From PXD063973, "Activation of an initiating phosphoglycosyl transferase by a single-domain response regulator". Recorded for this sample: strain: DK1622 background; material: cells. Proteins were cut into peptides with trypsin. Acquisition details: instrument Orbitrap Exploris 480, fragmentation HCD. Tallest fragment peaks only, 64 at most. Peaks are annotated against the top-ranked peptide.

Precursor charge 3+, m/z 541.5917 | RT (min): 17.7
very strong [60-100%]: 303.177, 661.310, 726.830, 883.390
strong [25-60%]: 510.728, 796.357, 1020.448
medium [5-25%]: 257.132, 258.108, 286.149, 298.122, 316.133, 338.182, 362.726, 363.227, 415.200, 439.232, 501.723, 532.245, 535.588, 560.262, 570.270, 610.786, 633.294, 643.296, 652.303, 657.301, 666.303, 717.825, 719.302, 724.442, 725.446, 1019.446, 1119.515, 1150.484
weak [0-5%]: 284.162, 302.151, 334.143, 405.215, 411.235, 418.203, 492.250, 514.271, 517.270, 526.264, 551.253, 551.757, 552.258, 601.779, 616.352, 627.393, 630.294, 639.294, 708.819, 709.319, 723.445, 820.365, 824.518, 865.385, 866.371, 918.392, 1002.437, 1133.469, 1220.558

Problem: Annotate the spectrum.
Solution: y2-NH3 286.149, b3 302.151, y2 303.177, int. MTT-H2O 316.133, int. MTT 334.143, int. TVH 338.182, y3 418.203, int. TTVH 439.232, y8-H2O++ 501.723, y8++ 510.728, y4 532.245, precursor-H2O+++ 535.588, y9-H2O++ 551.253, y9-H2O++ iso1 551.757, y9-H2O++ iso2 552.258, y9++ 560.262, y10-H2O++ 601.779, y10++ 610.786, y5 633.294, y11-H2O++ 652.303, y11++ 661.310, y12-H2O++ 717.825, y12++ 726.830, y6 796.357, y7-H2O 865.385, y7-NH3 866.371, y7 883.390, y8-H2O 1002.437, y8 1020.448, y9 1119.515, y10 1220.558

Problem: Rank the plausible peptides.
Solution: GLMTTVHSYTNDQR [very high]